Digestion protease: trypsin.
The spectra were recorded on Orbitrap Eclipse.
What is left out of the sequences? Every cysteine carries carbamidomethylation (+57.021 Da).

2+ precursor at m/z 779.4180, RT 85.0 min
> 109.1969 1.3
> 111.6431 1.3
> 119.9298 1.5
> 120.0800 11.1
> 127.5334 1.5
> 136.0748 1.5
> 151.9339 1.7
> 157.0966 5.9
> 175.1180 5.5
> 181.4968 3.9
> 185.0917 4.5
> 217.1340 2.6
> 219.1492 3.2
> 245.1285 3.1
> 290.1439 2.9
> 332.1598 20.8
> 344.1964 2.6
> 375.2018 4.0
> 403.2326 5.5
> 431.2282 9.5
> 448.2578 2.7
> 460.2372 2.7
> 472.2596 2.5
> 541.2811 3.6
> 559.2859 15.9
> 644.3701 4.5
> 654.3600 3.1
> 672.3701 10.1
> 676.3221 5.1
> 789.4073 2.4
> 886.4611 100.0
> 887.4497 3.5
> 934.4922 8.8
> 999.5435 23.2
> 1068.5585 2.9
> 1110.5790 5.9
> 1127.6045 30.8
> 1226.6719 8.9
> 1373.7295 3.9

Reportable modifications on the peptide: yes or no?
Nope.

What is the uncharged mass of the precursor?
By the relation M = (m/z − 1.00728) × 2, M is 1556.821 Da.

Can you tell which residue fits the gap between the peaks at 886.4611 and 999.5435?
gap=113.0824; residue=leucine or isoleucine (L/I); residue mass=113.0841

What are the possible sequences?
SPFVQIPLGVTEDR
Estimated probability: 0.99

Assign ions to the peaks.
120.0800	imm(F)
157.0966	a2
175.1180	y1
185.0917	b2
217.1340	internal-PF-CO
245.1285	internal-PF
290.1439	y2
332.1598	b3
344.1964	internal-PFV
375.2018	internal-FVQ
403.2326	a4
431.2282	b4
541.2811	b5-H2O
559.2859	b5
654.3600	b6-H2O
672.3701	b6
676.3221	y6
789.4073	y7
886.4611	y8
999.5435	y9
1110.5790	y10-NH3
1127.6045	y10
1226.6719	y11
1373.7295	y12

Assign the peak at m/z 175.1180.
Peak m/z 175.1180 -> y1: the last residue (R), charge 1+.